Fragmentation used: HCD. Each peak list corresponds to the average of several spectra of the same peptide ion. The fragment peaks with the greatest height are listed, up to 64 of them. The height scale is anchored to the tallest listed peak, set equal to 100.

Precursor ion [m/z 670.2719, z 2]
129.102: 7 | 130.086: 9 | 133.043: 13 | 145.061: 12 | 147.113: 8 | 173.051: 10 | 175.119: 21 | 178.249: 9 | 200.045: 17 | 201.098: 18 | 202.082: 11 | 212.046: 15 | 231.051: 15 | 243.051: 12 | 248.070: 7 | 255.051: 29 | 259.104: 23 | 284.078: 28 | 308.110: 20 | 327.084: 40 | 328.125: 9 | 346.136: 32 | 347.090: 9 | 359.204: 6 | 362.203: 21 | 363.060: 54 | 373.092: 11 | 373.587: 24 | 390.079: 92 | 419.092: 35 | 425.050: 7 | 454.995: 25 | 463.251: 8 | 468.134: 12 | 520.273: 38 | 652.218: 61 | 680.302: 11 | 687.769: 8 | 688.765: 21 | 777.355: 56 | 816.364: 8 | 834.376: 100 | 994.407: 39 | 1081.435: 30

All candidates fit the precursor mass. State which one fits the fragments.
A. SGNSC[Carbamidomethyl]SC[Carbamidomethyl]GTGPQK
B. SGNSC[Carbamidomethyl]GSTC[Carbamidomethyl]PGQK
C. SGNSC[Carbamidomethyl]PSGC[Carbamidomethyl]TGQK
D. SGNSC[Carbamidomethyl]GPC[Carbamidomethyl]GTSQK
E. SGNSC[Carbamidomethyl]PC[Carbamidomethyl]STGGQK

SGNSC[Carbamidomethyl]GPC[Carbamidomethyl]GTSQK, listed as D.

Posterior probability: 0.99
Interpreted peaks: 129.10 [y1-18]; 130.09 [y1-17]; 133.04 [C(cam) immonium]; 145.06 [b2]; 147.11 [y1]; 259.10 [b3]; 328.13 [b4-18]; 346.14 [b4]; 362.20 [y3]; 463.25 [y4]; 520.27 [y5]; 680.30 [y6]; 777.36 [y7]; 816.36 [y8-18]; 834.38 [y8]; 994.41 [y9]; 1081.44 [y10]